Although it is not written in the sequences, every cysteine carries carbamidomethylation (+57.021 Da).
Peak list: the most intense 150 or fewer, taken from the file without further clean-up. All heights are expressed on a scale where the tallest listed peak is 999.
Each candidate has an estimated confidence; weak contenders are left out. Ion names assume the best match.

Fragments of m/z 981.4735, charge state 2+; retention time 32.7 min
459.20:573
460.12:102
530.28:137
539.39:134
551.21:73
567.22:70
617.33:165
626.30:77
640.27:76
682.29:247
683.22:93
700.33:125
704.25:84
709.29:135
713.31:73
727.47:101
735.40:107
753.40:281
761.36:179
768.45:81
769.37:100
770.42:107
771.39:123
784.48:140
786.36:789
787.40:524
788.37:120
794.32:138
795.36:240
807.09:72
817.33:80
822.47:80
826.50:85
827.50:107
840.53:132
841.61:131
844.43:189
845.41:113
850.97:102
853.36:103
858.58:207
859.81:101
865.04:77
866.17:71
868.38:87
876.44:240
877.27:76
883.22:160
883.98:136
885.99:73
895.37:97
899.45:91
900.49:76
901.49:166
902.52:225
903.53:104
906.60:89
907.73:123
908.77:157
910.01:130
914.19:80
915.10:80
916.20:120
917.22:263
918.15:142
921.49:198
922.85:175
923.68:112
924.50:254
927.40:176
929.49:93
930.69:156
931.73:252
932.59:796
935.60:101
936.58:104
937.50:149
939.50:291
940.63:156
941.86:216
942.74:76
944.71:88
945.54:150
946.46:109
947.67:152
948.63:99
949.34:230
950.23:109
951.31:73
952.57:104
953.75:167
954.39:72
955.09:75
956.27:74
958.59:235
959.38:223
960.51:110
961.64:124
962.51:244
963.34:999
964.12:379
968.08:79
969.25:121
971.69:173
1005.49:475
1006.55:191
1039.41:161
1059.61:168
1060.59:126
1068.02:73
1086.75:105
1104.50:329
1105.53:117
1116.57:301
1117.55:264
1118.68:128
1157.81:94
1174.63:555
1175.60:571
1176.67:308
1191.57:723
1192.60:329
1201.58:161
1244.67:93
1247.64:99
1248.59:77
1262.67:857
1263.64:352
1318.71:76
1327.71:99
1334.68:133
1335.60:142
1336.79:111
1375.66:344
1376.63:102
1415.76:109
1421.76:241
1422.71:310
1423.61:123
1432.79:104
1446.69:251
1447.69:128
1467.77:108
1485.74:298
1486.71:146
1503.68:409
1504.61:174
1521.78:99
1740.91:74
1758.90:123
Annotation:
m/z 459.20: y5+
m/z 460.12: y5+ isotope
m/z 530.28: y6+
m/z 617.33: y7+
m/z 682.29: b9-H2O+
m/z 683.22: b9-H2O+ isotope
m/z 700.33: b9+
m/z 704.25: y8+
m/z 753.40: b10-H2O+
m/z 761.36: y9+
m/z 771.39: b10+
m/z 876.44: y10+
m/z 877.27: y10+ isotope
m/z 939.50: b12-H2O+
m/z 940.63: b12-H2O+ isotope
m/z 1005.49: y11+
m/z 1006.55: y11+ isotope
m/z 1104.50: y12+
m/z 1105.53: y12+ isotope
m/z 1191.57: y13+
m/z 1192.60: y13+ isotope
m/z 1201.58: b14+
m/z 1262.67: y14+
m/z 1263.64: y14+ isotope
m/z 1375.66: y15+
m/z 1376.63: y15+ isotope
m/z 1446.69: y16+
m/z 1447.69: y16+ isotope
m/z 1503.68: b18+
m/z 1504.61: b18+ isotope
m/z 1740.91: b21-H2O+
m/z 1758.90: b21+
Leading candidate: ATASGGAALASVEN(+0.98)GSSAPSAGK
Est. probability: 99%
Modifications: deamidation on N14 | Formula: C79H132N24O34 | Calculated monoisotopic mass: 1960.9338 Da | Share of listed intensity explained: 29% | Cleavages seen: 13 of 22 | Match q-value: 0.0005 | Taxon: Chlamydomonas reinhardtii | Precursor neutral mass: 1960.932 Da | Residues whose order the peaks leave open: A1-A7, P19-A21, G22-K23

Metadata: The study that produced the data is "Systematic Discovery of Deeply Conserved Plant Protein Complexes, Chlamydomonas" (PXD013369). The biological material was derived from Chlamydomonas reinhardtii. The sample: run type: fraction series; material: whole cells; fraction: 50. Digestion protease: trypsin. Fragmentation used: CID. Fragment tolerance: 0.5 m/z.